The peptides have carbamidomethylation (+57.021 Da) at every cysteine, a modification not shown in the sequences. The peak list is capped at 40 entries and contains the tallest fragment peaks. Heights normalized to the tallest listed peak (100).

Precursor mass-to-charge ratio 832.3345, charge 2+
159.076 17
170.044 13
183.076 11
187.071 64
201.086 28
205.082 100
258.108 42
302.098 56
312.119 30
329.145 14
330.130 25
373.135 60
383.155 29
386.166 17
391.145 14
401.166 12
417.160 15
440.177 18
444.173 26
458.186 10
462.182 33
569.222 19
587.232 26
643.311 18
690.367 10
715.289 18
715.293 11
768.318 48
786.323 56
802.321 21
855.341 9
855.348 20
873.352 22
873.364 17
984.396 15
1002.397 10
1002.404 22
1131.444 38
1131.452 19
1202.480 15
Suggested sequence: EAEAGEQASEEAAGEDA (firm, 99%)
Modified residues: none | Chemical formula: C64H98N18O34 | Theoretical neutral mass: 1662.6493 Da | Explained intensity: 87% | Bond coverage: 13 of 16 | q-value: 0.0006 | Species: Schaalia odontolytica | Peptide ends: one end was not made by the enzyme | Order not fixed by the main ion series: E1-A2, G14-E15, D16-A17
Assigned peaks:
y_2 205.082
y_2-H2O 187.071
y_4-H2O 373.135
internal GED 302.098
b_8 786.323
b_8-H2O 768.318
internal EQ 258.108
b_11 1131.444
y_5 462.182
b_3-H2O 312.119
b_4-H2O 383.155
b_2 201.086
b_6 587.232
y_5-H2O 444.173
b_3 330.130
b_10 1002.404
b_9-H2O 855.348
b_6-H2O 569.222
b_7 715.289
b_5-H2O 440.177
b_9 873.364
internal AS 159.076
internal AGEQ 386.166
b_12 1202.480
internal ASEE 417.160
b_10-H2O 984.396
y_4 391.145
internal EQA 329.145
b_4 401.166
b_2-H2O 183.076
b_5 458.186

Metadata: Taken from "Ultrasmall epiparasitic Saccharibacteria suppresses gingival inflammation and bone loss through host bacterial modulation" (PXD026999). organism=Schaalia odontolytica. Experimental condition: material: cell wall; medium: brain heart infusion (BHI) broth; time: 24 h growth; extract: mutanolysin-released cell wall proteins. The peptides result from digestion with trypsin. Analysis was carried out on Orbitrap Fusion.